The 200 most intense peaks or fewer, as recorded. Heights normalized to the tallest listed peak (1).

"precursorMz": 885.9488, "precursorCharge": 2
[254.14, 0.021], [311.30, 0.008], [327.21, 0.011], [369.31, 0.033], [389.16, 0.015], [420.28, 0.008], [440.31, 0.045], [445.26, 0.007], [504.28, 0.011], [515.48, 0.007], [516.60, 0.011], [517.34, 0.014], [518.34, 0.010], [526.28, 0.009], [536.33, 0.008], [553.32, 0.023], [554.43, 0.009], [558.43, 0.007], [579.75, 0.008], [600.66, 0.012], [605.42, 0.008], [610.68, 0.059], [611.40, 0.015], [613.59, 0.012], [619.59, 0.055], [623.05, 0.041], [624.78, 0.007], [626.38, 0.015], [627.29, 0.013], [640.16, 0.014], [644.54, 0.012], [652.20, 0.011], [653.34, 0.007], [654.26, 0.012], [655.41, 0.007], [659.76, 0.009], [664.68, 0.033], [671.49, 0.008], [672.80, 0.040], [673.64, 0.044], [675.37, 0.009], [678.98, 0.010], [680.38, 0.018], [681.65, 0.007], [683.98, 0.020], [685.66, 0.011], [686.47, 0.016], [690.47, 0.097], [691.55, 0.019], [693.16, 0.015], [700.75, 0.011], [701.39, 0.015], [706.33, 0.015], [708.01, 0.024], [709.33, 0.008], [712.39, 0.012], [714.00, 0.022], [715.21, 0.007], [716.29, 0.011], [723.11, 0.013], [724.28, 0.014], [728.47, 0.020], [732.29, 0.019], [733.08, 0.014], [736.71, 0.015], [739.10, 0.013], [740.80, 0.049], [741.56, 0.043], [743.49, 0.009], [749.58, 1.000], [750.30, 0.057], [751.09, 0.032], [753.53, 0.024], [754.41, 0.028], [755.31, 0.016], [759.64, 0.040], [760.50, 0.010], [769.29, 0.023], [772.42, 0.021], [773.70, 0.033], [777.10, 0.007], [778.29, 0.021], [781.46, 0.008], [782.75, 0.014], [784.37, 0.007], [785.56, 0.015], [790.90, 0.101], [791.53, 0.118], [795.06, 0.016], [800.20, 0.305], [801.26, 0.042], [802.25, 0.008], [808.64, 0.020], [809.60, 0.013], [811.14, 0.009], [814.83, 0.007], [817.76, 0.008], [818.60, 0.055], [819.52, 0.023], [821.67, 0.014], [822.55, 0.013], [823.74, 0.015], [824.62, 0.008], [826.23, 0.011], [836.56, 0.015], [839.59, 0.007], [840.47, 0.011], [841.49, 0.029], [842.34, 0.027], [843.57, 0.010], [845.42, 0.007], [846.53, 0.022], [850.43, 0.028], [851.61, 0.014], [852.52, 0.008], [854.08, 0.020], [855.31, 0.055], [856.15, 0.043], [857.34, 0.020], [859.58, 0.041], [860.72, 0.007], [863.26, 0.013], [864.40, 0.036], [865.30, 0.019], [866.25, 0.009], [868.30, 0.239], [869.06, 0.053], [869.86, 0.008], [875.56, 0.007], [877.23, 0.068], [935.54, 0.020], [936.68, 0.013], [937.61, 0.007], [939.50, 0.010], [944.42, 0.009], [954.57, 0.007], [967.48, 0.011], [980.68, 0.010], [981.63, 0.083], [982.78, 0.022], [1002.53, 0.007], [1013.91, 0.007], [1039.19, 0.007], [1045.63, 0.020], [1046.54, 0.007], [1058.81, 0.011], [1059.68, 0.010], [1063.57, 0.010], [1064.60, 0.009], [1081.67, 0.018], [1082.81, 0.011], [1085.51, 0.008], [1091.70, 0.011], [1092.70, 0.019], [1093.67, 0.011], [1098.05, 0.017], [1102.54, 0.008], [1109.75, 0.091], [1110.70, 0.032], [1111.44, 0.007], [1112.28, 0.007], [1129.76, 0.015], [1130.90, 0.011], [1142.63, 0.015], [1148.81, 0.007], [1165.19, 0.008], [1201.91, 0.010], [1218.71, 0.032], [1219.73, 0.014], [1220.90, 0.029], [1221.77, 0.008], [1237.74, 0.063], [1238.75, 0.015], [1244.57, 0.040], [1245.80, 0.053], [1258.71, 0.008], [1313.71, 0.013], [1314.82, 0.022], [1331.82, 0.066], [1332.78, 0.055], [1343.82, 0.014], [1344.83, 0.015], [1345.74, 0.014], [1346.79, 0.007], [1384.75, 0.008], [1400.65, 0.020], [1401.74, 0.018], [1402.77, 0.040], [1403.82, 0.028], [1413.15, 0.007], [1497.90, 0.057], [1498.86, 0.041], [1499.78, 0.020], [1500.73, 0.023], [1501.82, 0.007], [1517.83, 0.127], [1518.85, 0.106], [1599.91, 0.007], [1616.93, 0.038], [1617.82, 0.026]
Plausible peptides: {"ATTPYQQYQHIADVK(+8)": 0.99}
Modified residues: a heavy SILAC label on K15; Calculated monoisotopic mass: 1769.8828 Da; Cleavages seen: 12 of 14; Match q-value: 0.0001; Protein match: 4-hydroxy-tetrahydrodipicolinate reductase (dapB, A6QGU7)
Labelled peaks:
ion	m/z
y(3)	369.31
y(4)	440.31
y(5)	553.32
y(5) isotope	554.43
y(10) 2+	619.59
y(6)	690.47
y(6) isotope	691.55
y(12) 2+	749.58
b(7)-H2O	772.42
y(13)-H2O 2+	790.90
y(13) 2+	800.20
y(7)	818.60
y(7) isotope	819.52
parent-H2O 2+	877.23
b(8)-H2O	935.54
b(8)-H2O isotope	936.68
y(8)	981.63
y(8) isotope	982.78
y(9)	1109.75
y(9) isotope	1110.70
b(10)	1218.71
y(10)	1237.74
y(10) isotope	1238.75
b(11)-NH3	1314.82
b(11)	1331.82
b(11) isotope	1332.78
b(12)	1402.77
b(12) isotope	1403.82
y(12)	1497.90
y(12) isotope	1498.86
b(13)-NH3	1500.73
b(13)-NH3 isotope	1501.82
b(13)	1517.83
b(13) isotope	1518.85
b(14)	1616.93
b(14) isotope	1617.82

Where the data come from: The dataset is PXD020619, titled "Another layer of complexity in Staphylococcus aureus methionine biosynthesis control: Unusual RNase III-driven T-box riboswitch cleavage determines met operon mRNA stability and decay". Derived from Staphylococcus aureus subsp. aureus str. Newman. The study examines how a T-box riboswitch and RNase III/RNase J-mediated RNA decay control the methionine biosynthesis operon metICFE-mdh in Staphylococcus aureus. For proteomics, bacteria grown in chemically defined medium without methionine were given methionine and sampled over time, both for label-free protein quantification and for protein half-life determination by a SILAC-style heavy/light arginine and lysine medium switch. The proteins had been digested by trypsin. Fragmented using CID. Expect fragment mass errors of up to 0.5 m/z.